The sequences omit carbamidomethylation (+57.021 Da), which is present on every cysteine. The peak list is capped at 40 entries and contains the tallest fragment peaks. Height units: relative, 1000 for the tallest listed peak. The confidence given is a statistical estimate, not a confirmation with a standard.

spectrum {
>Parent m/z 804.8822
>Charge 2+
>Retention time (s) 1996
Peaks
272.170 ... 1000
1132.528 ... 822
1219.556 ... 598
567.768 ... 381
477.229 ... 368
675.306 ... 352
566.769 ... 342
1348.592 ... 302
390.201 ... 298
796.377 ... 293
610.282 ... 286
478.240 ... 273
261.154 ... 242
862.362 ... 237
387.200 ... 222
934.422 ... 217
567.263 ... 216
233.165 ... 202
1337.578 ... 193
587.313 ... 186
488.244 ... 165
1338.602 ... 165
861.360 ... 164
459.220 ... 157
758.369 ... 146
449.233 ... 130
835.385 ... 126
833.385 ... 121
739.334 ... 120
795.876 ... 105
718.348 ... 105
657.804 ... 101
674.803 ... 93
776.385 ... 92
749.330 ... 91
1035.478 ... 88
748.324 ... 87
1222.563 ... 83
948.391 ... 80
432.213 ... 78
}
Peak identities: y2 +PR (272.170) | y3 +D (387.200) | y4 +T (488.244) | y5 +V (587.313) | y6 +M (718.348) | y7 +D (833.385) | y8 +T (934.422) | y9 +T (1035.478) | y10 +P (1132.528) | y10++ (566.769) | y11 +S (1219.556) | y11++ (610.282) | y12 +E (1348.592) | y12++ (674.803) | y13++ +F (748.324) | b2 +LF (261.154) | b3 +E (390.201) | b4 +S (477.229) | b7 +PTT (776.385) | b11 (1222.563) | b12 +D (1337.578) | y13-H2O++ (739.334) | b4-H2O (459.220) | b7-H2O (758.369) | a2 (233.165) | precursor-H2O++ (795.876) | precursor-NH3++ (796.377)
Rank 1: LFESPTTDMVTDPR
Confidence: very high
Other candidates: -
Chemical formula: C69H109N17O25S
Monoisotopic mass: 1607.7501 Da
Precursor mass error: -0.2 ppm
Bond coverage: 12 of 13
Species: Mycobacterium phage
Precursor neutral mass: 1607.750 Da
Stretches of unproven order: P13-R14

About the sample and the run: The sample originates from Mycobacterium phage Bxb1. Highly purified mycobacteriophage Bxb1 particles were digested to identify the proteins associated with the phage particle. A single run of purified phage particles was analysed. The protein sample was treated with trypsin for digestion. Source instrument: timsTOF Pro 2.